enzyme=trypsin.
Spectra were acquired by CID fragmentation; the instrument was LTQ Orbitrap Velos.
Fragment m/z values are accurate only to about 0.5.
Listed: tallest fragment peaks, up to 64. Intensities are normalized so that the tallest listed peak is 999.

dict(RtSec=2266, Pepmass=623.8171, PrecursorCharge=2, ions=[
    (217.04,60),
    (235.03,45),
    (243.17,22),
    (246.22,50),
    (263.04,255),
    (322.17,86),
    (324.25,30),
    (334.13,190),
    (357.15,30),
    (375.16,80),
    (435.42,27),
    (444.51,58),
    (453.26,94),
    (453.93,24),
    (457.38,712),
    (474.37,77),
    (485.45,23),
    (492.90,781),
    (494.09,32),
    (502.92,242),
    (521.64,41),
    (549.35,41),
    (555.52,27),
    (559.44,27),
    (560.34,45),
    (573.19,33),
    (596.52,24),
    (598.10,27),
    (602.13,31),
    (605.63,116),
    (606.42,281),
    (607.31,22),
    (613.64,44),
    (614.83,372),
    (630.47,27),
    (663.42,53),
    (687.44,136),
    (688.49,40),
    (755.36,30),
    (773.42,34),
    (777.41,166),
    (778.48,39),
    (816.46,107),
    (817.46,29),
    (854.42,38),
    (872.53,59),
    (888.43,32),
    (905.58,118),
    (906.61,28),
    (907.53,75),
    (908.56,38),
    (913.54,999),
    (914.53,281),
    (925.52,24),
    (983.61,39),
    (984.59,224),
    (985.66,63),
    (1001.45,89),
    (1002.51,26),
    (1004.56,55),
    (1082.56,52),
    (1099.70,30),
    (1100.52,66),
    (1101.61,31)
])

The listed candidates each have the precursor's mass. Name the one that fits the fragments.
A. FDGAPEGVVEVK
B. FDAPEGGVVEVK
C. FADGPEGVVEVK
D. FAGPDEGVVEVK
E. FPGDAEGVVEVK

Option: B; peptide: FDAPEGGVVEVK. b and y ions with a match: 13 for A, 19 for B, 13 for C, 10 for D and 11 for E.

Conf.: high
Assignments: a2 at 235.03, y2 at 246.22, b2 at 263.04, b3 at 334.13, y3-H2O at 357.15, y3 at 375.16, y9++ at 457.38, y4 at 474.37, y10++ at 492.90, b5 at 560.34, parent-H2O++ at 614.83, y6 at 630.47, y7 at 687.44, y7 M+1 at 688.49, b8-H2O at 755.36, b8 at 773.42, y8 at 816.46, y8 M+1 at 817.46, b9-H2O at 854.42, b9 at 872.53, y9 at 913.54, y9 M+1 at 914.53, y10 at 984.59, y10 M+1 at 985.66, b10 at 1001.45, b10 M+1 at 1002.51, y11 at 1099.70, b11 at 1100.52, b11 M+1 at 1101.61